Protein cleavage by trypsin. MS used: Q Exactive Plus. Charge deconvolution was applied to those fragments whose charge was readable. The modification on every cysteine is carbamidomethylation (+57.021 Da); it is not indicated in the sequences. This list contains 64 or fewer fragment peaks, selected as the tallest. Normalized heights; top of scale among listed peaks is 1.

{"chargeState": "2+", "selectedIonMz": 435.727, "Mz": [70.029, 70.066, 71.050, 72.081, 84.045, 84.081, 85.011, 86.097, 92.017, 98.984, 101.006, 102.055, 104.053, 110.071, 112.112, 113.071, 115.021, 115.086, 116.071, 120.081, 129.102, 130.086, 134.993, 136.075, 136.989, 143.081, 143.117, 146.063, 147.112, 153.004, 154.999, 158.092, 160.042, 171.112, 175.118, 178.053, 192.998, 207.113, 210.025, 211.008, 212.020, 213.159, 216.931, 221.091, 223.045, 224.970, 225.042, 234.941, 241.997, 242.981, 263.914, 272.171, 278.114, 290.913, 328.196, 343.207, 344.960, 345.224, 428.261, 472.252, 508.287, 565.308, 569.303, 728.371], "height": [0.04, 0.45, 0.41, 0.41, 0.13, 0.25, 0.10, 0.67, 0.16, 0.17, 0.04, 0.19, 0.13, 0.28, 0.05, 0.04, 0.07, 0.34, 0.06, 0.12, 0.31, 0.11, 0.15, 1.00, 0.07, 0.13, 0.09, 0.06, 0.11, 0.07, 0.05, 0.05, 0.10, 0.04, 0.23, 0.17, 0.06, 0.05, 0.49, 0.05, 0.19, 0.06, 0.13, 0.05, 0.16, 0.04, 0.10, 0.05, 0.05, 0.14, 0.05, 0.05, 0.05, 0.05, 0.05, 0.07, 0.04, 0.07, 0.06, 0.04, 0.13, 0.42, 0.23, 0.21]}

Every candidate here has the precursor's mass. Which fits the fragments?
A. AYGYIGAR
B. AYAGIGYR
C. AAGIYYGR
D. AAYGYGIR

The answer is D. Matched fragment ions of the b and y series: 1 for A, 3 for B, 3 for C and 6 for D.

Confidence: very strong
Ion assignments: 86.10 L/I immonium, 115.09 a(2), 136.08 Y immonium, 143.08 b(2), 158.09 y(1)-17, 175.12 y(1), 278.11 int. GYG, 328.20 y(3)-17, 345.22 y(3), 508.29 y(4), 565.31 y(5), 728.37 y(6)